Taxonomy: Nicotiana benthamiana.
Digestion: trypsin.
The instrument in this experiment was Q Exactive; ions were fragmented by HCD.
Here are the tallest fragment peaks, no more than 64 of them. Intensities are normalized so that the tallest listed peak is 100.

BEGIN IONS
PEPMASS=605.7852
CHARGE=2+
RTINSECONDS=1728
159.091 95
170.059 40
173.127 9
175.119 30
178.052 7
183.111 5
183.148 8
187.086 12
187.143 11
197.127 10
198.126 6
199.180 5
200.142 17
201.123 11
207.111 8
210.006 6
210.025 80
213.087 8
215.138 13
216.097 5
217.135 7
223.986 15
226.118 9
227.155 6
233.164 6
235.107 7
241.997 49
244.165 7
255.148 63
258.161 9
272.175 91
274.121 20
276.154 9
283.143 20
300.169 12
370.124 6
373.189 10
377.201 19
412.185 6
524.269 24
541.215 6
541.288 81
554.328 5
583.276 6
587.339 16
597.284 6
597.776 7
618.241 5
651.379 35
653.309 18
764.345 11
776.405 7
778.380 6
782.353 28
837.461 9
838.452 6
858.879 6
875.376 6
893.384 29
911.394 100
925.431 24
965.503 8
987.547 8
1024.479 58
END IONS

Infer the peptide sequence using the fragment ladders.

Neutral mass 1209.556 Da (precursor m/z 605.7852, 2+).

y ladder as read from the C-terminus, with water plus a proton (19.018) as the base:
y2 276.154: +257.136 = possibly A + W, or E + K, or R + T (order not shown)
y3 377.201: +101.047 = T
y4 524.269: +147.068 = F
y5 653.309: +129.040 = E
y6 782.353: +129.044 = E
y7 911.394: +129.041 = E
y8 1024.479: +113.085 = L/I
From: last y ion; to: whole peptide (MH+); difference: 186.08 = W

Partial sequence: WLEEEFT[gap 257.136]. Read L as L or I.

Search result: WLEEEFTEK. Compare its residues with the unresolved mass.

- EK: calculated 257.138, observed 257.136
Calculated mass 1209.555 Da; observed 1209.556 Da.

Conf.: very high
Fragment assignments: {"y7": 911.394, "imm. W": 159.091, "a2": 272.175, "y8": 1024.479, "y7-H2O": 893.384, "y6": 782.353, "y4": 524.269, "y3": 377.201, "y5": 653.309, "b2": 300.169, "y6-H2O": 764.345, "y2": 276.154}